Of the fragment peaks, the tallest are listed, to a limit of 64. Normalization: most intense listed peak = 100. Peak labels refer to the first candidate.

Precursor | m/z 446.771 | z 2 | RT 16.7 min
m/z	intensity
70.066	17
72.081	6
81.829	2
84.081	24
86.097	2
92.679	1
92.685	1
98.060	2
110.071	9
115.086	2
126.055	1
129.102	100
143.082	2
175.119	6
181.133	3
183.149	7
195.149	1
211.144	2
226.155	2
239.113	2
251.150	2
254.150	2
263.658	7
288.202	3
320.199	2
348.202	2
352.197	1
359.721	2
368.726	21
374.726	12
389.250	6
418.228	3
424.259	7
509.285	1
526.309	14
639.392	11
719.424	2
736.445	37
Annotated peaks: y1 +R = 175.119, y2 +L = 288.202, y3 +T = 389.250, y4 +H = 526.309, y4²⁺ = 263.658, y5 +L = 639.392, y5²⁺ = 320.199, y6 +P = 736.445, y6²⁺ = 368.726, b2 +(cam)-VP = 254.150, y4-NH3 = 509.285, y6-NH3 = 719.424, a1 = 129.102, a2 = 226.155, int. PL-CO = 183.149, int. PL = 211.144, int. HT = 239.113, int. LH = 251.150, int. PLH = 348.202, int. LHT = 352.197, imm. P = 70.066, imm. V = 72.081, imm. L/I = 86.097, imm. H = 110.071
Proposed peptides:
* (cam)-VPLHTLR (0.90)
Molecular formula: C40H69N13O10
Explained intensity: 81%
Bond coverage: 6 of 6
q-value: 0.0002
Neutral mass: 891.527 Da
Residues the ladder does not order: none

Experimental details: The sample: method: data-dependent acquisition. Digestion was done with trypsin. Ion dissociation was performed by HCD.